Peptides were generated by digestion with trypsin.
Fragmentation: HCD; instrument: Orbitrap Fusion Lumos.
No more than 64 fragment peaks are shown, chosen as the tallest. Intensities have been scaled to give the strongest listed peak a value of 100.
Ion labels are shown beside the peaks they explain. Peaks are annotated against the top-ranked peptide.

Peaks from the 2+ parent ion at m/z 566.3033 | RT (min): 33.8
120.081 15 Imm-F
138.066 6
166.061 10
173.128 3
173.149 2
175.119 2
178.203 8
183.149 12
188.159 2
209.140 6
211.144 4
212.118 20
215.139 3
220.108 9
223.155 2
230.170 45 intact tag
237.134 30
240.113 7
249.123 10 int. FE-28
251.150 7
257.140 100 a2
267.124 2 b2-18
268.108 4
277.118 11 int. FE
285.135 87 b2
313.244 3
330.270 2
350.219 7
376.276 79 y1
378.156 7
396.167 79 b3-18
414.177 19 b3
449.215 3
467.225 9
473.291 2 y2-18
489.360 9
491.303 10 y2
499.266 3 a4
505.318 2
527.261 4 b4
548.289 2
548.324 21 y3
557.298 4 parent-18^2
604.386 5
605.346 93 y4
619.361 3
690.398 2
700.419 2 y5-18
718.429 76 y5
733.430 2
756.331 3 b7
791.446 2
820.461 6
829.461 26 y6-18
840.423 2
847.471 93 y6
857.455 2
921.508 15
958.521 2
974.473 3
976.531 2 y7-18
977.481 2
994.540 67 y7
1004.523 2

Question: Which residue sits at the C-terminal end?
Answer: That is lysine (K).

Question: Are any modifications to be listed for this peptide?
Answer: Yes. To be listed: a TMT 6/10/11-plex tag on K8.

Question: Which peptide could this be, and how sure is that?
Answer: HFELGGDK(+229.16) [0.99]